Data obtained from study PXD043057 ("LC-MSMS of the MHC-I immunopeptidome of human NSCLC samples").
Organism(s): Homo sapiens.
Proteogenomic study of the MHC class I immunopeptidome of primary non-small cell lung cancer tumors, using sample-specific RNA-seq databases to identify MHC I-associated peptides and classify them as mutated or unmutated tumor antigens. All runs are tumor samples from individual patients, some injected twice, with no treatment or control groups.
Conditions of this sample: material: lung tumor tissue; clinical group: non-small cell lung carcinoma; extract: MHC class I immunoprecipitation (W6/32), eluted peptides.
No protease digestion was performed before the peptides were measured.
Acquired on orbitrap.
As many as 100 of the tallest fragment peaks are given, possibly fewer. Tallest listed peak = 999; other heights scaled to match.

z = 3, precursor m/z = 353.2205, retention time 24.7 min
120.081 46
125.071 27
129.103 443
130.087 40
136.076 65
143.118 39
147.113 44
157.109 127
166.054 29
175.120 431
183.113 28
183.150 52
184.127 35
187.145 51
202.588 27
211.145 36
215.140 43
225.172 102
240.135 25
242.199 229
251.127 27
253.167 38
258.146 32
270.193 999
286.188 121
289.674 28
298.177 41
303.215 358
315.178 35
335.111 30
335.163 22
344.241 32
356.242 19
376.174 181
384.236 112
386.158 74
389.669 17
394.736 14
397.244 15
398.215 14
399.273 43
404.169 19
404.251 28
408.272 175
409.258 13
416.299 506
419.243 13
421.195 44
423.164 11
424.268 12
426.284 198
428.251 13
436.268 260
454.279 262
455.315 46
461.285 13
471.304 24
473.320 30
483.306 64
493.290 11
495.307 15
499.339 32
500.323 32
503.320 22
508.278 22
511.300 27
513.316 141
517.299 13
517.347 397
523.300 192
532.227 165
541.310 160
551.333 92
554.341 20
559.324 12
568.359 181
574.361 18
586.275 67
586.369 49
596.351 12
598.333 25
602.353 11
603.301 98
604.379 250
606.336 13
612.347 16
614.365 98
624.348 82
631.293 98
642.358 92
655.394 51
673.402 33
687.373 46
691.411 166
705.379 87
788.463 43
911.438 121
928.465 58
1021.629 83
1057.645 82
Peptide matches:
1. RLPSSTLKR: 99%
Molecular formula: C45H84N16O13; Bonds covered: 7 of 8; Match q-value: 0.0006; Protein: Kinesin-like protein KIF18B (KIF18B, Q86Y91)
Peak annotations: 270.193 [b2] | 416.299 [y3] | 175.120 [y1] | 517.347 [y4] | 303.215 [y2] | 454.279 [b4] | 436.268 [b4-18] | 604.379 [y5] | 242.199 [a2] | 426.284 [a4] | 523.300 [b5-18] | 691.411 [y6] | 541.310 [b5] | 513.316 [a5] | 157.109 [y1-18] | 286.188 [y2-17] | 614.365 [a6] | 642.358 [b6] | 624.348 [b6-18] | 1057.645 [prec] | 183.150 [int LP-28] | 187.145 [int TL-28] | 586.369 [y5-18] | 399.273 [y3-17] | 215.140 [int TL] | 788.463 [y7] | 298.177 [int LPS] | 253.167 [b2-17] | 211.145 [int LP] | 184.127 [b3(2+)] | 673.402 [y6-18] | 499.339 [y4-18] | 500.323 [y4-17] | 394.736 [y7(2+)]